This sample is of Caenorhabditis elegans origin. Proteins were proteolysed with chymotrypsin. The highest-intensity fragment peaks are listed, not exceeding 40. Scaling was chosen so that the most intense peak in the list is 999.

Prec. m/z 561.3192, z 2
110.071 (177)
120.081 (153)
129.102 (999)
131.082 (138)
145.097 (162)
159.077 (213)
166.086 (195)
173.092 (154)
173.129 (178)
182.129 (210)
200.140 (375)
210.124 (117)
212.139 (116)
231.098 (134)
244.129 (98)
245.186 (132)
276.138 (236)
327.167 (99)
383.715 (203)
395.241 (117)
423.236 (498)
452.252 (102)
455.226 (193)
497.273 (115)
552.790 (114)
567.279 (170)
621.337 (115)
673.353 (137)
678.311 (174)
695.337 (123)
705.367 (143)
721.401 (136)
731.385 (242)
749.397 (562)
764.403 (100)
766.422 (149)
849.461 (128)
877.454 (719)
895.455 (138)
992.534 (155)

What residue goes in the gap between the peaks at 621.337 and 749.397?
Spacing 128.060 -> glutamine (Q), residue mass 128.059.

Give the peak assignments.
245.186 = y2+ | 173.092 = b2+ | 423.236 = b4+ | 621.337 = b6+ | 749.397 = b7+ | 877.454 = b8+ | 731.385 = b7-H2O+ | 145.097 = a2+ | 395.241 = a4+ | 721.401 = a7+ | 849.461 = a8+ | 327.167 = int(PTQ) | 455.226 = int(PTQQ) | 110.071 = imm. H

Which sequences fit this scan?
  TALHPTQQIL | 0.99